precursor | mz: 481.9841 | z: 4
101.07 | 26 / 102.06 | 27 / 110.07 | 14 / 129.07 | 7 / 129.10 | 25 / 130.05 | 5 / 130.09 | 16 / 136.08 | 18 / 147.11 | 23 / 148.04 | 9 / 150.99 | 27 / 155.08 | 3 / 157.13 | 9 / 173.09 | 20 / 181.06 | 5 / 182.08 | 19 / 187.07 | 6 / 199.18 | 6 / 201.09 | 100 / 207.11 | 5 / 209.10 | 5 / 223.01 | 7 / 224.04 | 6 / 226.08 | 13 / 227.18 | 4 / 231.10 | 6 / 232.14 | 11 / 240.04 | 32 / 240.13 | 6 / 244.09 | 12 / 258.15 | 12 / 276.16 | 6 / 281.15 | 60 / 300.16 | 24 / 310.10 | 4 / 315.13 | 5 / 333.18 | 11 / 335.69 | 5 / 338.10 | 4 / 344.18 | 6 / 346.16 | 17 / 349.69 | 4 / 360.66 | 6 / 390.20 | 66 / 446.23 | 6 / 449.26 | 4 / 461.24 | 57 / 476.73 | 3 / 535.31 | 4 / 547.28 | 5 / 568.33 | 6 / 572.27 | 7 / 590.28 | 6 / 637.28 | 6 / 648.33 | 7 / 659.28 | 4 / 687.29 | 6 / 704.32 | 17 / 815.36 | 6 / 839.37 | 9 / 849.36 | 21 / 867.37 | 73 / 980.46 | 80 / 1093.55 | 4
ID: AHHYQTELIQNEAGGEK
ID confidence: 0.99
Close rivals: nothing close
Molecular formula: C82H125N25O29 | Calculated mass: 1923.9075 Da | Bonds covered: 13 of 16 | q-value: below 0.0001 | Protein match: Lichenan-specific phosphotransferase enzyme IIA component (licA, P46319) | Location: 52-68 | Organism: Bacillus subtilis | Residues whose order the peaks leave open: A1-H2, Y4-Q5, T6-E7
Ions assigned: {"101.07": "immonium Q", "102.06": "immonium E", "110.07": "immonium H", "129.07": "int. AG", "129.10": "y1-18", "130.09": "y1-17", "136.08": "immonium Y", "147.11": "y1", "173.09": "int. EA-28", "187.07": "int. GE", "199.18": "int. LI-28", "201.09": "int. EA", "209.10": "b2", "226.08": "int. NE-18", "227.18": "int. LI", "231.10": "int. TE", "244.09": "int. NE", "258.15": "y2-18", "276.16": "y2", "315.13": "int. NEA", "333.18": "y3", "344.18": "int. TEL", "346.16": "b3", "360.66": "b6-18(2+)", "390.20": "y4", "461.24": "y5", "547.28": "b9(2+)", "572.27": "y6-18", "590.28": "y6", "637.28": "b5", "687.29": "y7-17", "704.32": "y7", "815.36": "y8-17", "849.36": "b7-18", "867.37": "b7", "980.46": "b8", "1093.55": "b9"}

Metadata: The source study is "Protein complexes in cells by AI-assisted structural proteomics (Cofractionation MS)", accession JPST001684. This sample is of Bacillus subtilis subsp. subtilis str. 168 origin. Sample conditions: strain: 168. The proteins had been digested by trypsin. The data come from Q Exactive.